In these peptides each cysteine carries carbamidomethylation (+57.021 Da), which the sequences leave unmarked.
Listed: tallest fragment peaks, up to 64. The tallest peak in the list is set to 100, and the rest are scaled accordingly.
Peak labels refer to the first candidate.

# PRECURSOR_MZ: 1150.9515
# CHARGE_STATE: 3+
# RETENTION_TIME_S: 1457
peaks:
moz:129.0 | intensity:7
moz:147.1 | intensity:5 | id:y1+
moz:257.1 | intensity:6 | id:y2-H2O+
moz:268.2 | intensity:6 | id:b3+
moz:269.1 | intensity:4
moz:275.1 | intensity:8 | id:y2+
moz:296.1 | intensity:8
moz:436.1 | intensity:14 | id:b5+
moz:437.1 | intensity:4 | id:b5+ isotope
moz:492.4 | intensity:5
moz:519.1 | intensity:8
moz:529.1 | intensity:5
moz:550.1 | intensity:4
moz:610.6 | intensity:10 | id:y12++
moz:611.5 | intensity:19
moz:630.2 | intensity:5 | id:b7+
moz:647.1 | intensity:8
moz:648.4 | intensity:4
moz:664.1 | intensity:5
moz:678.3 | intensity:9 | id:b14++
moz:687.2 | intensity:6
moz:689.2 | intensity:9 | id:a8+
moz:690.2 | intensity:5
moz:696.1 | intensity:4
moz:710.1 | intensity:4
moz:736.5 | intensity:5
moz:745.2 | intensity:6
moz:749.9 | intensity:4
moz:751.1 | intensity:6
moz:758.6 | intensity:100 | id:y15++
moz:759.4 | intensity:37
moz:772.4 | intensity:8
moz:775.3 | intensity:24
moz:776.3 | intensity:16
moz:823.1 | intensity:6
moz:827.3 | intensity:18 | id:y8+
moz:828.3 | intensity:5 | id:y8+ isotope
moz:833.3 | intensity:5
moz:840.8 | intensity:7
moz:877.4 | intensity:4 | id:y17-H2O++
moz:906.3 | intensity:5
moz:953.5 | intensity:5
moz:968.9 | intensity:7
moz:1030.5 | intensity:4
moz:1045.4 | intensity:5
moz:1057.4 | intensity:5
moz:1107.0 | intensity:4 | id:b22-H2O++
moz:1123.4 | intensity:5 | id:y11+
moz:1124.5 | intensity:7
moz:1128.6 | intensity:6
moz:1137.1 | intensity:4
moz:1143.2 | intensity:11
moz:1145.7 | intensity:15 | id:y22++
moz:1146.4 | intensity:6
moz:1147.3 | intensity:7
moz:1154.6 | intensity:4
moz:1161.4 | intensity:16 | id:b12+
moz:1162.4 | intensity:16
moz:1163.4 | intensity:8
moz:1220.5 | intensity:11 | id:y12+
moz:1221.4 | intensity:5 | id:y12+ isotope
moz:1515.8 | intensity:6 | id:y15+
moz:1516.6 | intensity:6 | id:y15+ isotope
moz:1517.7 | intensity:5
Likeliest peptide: VPAPAPPSSQQTPPPQVQQPPTPPAQPTAAVLQK (confidence 0.90)
Modified residues: none | Precursor error: +0.6 ppm | Explained intensity: 46% | Bond coverage: 11 of 33 | Species: Drosophila melanogaster | Order not shown by the fragments: V1-A3, P4-A5, S8-T12, P15-Q19, P20-T22, P24-Q26, P27-L32

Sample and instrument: The study covers Drosophila melanogaster and Homo sapiens. Experimental condition: strain: S2. Proteins were proteolysed with trypsin. For these measurements the instrument was Orbitrap Fusion. Fragment tolerance: 0.5 m/z.